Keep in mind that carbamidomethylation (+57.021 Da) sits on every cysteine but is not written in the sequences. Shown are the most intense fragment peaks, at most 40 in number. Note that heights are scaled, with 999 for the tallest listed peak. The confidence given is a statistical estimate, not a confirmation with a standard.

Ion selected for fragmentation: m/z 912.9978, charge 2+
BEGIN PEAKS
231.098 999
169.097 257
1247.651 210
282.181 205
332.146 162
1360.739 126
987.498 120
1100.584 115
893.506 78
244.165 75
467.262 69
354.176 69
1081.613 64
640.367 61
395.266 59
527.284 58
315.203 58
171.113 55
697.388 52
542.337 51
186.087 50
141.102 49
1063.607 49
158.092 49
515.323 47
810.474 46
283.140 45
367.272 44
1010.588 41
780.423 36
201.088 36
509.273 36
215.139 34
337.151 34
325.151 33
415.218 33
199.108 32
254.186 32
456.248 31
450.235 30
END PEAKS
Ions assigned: b2 171.11; y2 231.10; y3 332.15; internal AEIT 415.22; internal PGSTI 456.25; internal PGSTIA 527.28; b8 697.39; b9 810.47; b12-H2O 1063.61
Candidates, best first:
  VAPGSTIALGTLVAEITPD [fairly high]
Precursor mass error: -3.8 ppm; Bonds covered: 5 of 18; Protein match: Acetyl-CoA carboxylase, putative (Tb08.10K10.720, Q57YR7); Protein positions: 714-732; Taxon: Trypanosoma brucei; Termini: one end was not made by the enzyme; Order not fixed by the main ion series: V1-A2, P3-A8, G10-I16, P18-D19

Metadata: Species: Trypanosoma brucei. The sample: material: cells; time: bloodstream form. Protease used: trypsin. The instrument was Q Exactive. The peak lists were processed by MaxQuant, which moves fragments of known charge to their 1+ m/z.